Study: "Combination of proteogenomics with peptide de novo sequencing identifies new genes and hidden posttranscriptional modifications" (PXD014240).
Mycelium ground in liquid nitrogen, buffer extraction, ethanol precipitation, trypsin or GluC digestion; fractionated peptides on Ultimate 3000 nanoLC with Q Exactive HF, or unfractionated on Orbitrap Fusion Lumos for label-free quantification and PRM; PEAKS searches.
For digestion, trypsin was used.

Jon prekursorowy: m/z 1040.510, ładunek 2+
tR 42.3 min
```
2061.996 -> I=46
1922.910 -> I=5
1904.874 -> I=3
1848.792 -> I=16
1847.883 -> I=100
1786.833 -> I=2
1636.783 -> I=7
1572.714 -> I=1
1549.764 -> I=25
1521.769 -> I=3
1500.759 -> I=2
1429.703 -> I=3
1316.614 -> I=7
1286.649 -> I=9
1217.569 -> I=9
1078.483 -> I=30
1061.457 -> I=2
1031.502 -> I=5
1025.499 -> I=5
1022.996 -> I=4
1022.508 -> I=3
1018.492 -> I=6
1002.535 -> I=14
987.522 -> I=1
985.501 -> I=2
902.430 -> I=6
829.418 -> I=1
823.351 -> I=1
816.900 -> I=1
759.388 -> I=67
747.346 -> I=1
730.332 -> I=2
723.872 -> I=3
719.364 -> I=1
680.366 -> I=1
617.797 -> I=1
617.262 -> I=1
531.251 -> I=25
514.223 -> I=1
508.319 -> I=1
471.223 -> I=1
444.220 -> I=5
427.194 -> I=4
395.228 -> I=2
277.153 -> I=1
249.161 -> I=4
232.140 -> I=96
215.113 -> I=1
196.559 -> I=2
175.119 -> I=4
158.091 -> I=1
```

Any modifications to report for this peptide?
Modifications to report: none.

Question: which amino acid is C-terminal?
It is arginine (R).

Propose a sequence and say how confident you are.
YLGNDALVRPGTYESPDGR, 0.99

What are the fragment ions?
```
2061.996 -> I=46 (unknown)
1922.910 -> I=5 (unknown)
1904.874 -> I=3 (unknown)
1848.792 -> I=16 (unknown)
1847.883 -> I=100 (unknown)
1786.833 -> I=2 (y17-NH3)
1636.783 -> I=7 (b15)
1572.714 -> I=1 (unknown)
1549.764 -> I=25 (b14)
1521.769 -> I=3 (a14)
1500.759 -> I=2 (y14-NH3)
1429.703 -> I=3 (y13-NH3)
1316.614 -> I=7 (y12-NH3)
1286.649 -> I=9 (unknown)
1217.569 -> I=9 (y11-NH3)
1078.483 -> I=30 (y10)
1061.457 -> I=2 (y10-NH3)
1031.502 -> I=5 (precursor-H2O++)
1025.499 -> I=5 (unknown)
1022.996 -> I=4 (unknown)
1022.508 -> I=3 (unknown)
1018.492 -> I=6 (unknown)
1002.535 -> I=14 (b9)
987.522 -> I=1 (unknown)
985.501 -> I=2 (b9-NH3)
902.430 -> I=6 (y17++)
829.418 -> I=1 (b8-NH3)
823.351 -> I=1 (y7)
816.900 -> I=1 (y15++)
759.388 -> I=67 (y14++)
747.346 -> I=1 (unknown)
730.332 -> I=2 (b7-NH3)
723.872 -> I=3 (y13++)
719.364 -> I=1 (unknown)
680.366 -> I=1 (unknown)
617.797 -> I=1 (y11++)
617.262 -> I=1 (b6-NH3)
531.251 -> I=25 (y5)
514.223 -> I=1 (y5-NH3)
508.319 -> I=1 (unknown)
471.223 -> I=1 (unknown)
444.220 -> I=5 (y4)
427.194 -> I=4 (y4-NH3)
395.228 -> I=2 (unknown)
277.153 -> I=1 (b2)
249.161 -> I=4 (a2)
232.140 -> I=96 (y2)
215.113 -> I=1 (y2-NH3)
196.559 -> I=2 (unknown)
175.119 -> I=4 (y1)
158.091 -> I=1 (y1-NH3)
```

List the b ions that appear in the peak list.
b2, b9, b14 and b15.

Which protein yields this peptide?
Transcription factor RfeG (SMACR_05387, A0A8S8ZQR4), residues 42 to 60.

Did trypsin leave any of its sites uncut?
No site was missed.